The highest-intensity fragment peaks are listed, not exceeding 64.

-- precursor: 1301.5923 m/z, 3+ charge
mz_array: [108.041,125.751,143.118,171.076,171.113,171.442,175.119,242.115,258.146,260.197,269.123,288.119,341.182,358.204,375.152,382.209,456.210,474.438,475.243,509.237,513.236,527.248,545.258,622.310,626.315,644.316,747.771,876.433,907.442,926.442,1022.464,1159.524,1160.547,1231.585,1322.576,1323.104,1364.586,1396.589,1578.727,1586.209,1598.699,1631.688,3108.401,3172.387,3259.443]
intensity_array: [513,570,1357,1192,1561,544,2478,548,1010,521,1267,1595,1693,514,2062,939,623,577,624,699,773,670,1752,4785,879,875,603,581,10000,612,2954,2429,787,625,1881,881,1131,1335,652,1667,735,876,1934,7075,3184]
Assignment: GLSTADVSPNGIM(+15.99)SPFDESMTSLNLYHDGIDFYHR
Confidence: toss-up, 55%
Not ruled out: GLSTADVSPNGIMSPFDESM(+15.99)TSLNLYHDGIDFYHR (long shot, 35%)
Protein match: 6-phospho-beta-glucosidase (A0A3Q9Y1G1)
Fragment matches, taking the likeliest candidate:
  143.118 a2
  171.113 b2
  175.119 y1
  258.146 b3
  269.123 internal PNG
  288.119 internal TAD
  341.182 b4-H2O
  375.152 internal STAD
  382.209 internal PNGI
  475.243 y3
  527.248 b6-H2O
  545.258 b6
  622.310 y4
  626.315 b7-H2O
  644.316 b7
  907.442 y7
  1022.464 y8
  1159.524 y9
  1322.576 y10
  3108.401 y27-CH4SO
  3172.387 y27
  3259.443 y28

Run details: The sample comes from Bacillus subtilis subsp. subtilis str. 168. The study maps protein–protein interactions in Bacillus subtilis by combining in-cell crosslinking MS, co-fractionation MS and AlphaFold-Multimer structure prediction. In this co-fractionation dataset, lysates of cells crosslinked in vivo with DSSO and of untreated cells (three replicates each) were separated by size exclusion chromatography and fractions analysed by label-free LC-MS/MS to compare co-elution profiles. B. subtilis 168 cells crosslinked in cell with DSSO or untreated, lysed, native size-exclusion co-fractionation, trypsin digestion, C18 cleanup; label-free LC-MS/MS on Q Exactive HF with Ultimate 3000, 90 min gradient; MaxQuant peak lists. Recorded for this sample: strain: 168. Proteolysis was carried out with trypsin.